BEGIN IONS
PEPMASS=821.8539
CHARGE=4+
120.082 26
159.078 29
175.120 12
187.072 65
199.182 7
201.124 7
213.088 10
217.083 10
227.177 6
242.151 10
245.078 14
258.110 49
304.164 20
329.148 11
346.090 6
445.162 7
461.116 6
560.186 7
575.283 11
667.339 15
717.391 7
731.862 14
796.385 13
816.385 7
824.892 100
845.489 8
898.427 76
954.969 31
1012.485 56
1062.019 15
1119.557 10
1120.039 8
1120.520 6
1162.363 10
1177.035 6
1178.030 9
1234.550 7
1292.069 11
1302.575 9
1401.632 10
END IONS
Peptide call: DAAADEEDDDDVDLFGEETEEEKK[+14.0157]AAEER
Match confidence: favoured, 80%
Alternatives: DAAADEEDDDDVDLFGEETEEEK[+14.0157]KAAEER (outside chance, 5%)
The site of the modification is ambiguous.
Neutral mass: 3283.386 Da
Marked peaks, taking the likeliest candidate:
175.120 → y1
304.164 → y2
575.283 → y5
717.391 → y6
845.489 → y7
667.339 → y11(2+)
731.862 → y12(2+)
796.385 → y13(2+)
824.892 → y14(2+)
898.427 → y15(2+)
954.969 → y16(2+)
1012.485 → y17(2+)
1062.019 → y18(2+)
1177.035 → y20(2+)
1234.550 → y21(2+)
1292.069 → y22(2+)
187.072 → b2
258.110 → b3
329.148 → b4
1162.363 → b11
816.385 → y14-17(2+)
159.078 → a2
217.083 → internal-DE-28
245.078 → internal-DE
346.090 → internal-DDD
445.162 → internal-ADEE
461.116 → internal-DDDD
120.082 → imm F

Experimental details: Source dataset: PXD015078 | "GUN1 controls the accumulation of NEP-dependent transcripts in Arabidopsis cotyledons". organism=Arabidopsis thaliana. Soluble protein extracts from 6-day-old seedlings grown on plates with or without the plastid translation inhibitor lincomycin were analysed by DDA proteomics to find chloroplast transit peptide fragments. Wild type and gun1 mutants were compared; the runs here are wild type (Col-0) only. The sample: strain: Col-0; genotype: wild type; material: seedlings (cotyledons); treatment: lincomycin; time: 6 days after sowing; extract: soluble protein fraction. Peptides were produced with trypsin as the protease. Analysis was carried out on Q Exactive.